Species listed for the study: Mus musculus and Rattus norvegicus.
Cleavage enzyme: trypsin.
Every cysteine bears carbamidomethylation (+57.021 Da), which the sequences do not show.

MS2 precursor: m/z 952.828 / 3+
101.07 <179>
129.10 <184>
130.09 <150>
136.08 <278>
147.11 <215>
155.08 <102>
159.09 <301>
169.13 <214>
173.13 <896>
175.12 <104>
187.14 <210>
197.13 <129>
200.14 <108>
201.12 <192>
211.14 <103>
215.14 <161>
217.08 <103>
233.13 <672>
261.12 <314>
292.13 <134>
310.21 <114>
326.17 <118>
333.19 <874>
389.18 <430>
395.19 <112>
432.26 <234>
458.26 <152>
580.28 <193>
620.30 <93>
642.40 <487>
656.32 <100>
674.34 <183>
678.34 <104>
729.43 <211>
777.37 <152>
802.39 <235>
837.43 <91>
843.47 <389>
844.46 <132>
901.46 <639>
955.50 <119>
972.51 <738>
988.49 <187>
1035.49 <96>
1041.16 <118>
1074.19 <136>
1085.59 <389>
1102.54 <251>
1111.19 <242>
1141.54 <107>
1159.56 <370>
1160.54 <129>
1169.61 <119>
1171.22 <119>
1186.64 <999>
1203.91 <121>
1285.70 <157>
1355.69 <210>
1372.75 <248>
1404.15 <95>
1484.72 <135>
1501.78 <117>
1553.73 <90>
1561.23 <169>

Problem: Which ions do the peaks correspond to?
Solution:
ion	m/z
y1+ +K	147.11
y2+ +W	333.19
y3+ +V	432.26
y5+ +PL	642.40
y6+ +S	729.43
y7+ +N	843.47
y8+ +E	972.51
y9+ +L	1085.59
y10+ +T	1186.64
y11+ +V	1285.70
y12+ +S	1372.75
y13+ +E	1501.78
b4+	458.26
b6+ +SE	674.34
b7+ +Q	802.39
b8+ +V	901.46
b9+ +S	988.49
b10+ +N	1102.54
b11+ +G	1159.56
b11++	580.28
b13+ +PV	1355.69
b13++	678.34
b14+ +E	1484.72
y1-H2O+	129.10
y1-NH3+	130.09
y8-NH3+	955.50
y10-NH3+	1169.61
b6-H2O+	656.32
b11-H2O+	1141.54
b12-NH3++	620.30
b15-H2O+	1553.73
b15-H2O++	777.37
internal GP	155.08
internal PV-CO	169.13
internal LS-CO	173.13
internal TL-CO	187.14
internal PV	197.13
internal LS	201.12
internal PL	211.14
internal TL	215.14
internal TD	217.08
internal PLV	310.21
internal PVE	326.17
imm Q	101.07
imm W	159.09
y7+ iso1	844.46

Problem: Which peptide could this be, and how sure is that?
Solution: {"KTDLSEQVSNGPVESVTLENSPLVWK": "99%"}